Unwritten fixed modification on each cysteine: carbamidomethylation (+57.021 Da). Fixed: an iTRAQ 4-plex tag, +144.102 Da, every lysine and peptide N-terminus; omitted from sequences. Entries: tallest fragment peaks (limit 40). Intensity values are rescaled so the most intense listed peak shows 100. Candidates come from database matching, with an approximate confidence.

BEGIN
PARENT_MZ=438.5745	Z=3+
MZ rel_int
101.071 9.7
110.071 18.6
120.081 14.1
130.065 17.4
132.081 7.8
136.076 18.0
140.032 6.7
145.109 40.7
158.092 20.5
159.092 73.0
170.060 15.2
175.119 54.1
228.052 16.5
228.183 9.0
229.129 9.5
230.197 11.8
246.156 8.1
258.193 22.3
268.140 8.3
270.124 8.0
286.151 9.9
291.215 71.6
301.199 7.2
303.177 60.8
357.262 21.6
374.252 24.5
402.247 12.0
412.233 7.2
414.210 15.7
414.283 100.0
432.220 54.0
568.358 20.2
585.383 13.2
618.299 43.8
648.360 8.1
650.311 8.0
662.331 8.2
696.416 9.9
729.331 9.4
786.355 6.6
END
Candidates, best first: {"LVGPGQWEGAR": 0.99}
Modified residues: only the fixed ones; Chemical formula: C56[13C]3H92N17[15N]O16; Monoisotopic mass: 1312.7010 Da; Precursor error: +0.5 ppm; Intensity explained: 67%; Backbone bonds with an ion: 9 of 10; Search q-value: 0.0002; Source protein: Dimethylaniline monooxygenase [N-oxide-forming] 2 (Fmo2, Q8K2I3); Taxon: Mus musculus; Neutral mass: 1312.702 Da; Residues whose order the peaks leave open: P4-G5
Ions assigned: {"Imm-Q": 101.071, "tag ion": 145.109, "y1-NH3": 158.092, "Imm-W": 159.092, "y1": 175.119, "y2-NH3": 229.129, "a1": 230.197, "y2": 246.156, "b1": 258.193, "y3-NH3": 286.151, "y3": 303.177, "b2": 357.262, "y4-H2O": 414.210, "b3": 414.283, "y4": 432.220, "b5": 568.358, "y5": 618.299, "b6": 696.416, "y6-NH3": 729.331, "y7-NH3": 786.355}

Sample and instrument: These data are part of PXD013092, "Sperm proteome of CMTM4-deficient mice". The sample was prepared from Mus musculus. Sample conditions: material: sperm; itraq mix: Cmtm4 knockout and wild type. Digestion: trypsin. Spectrometer: Q Exactive.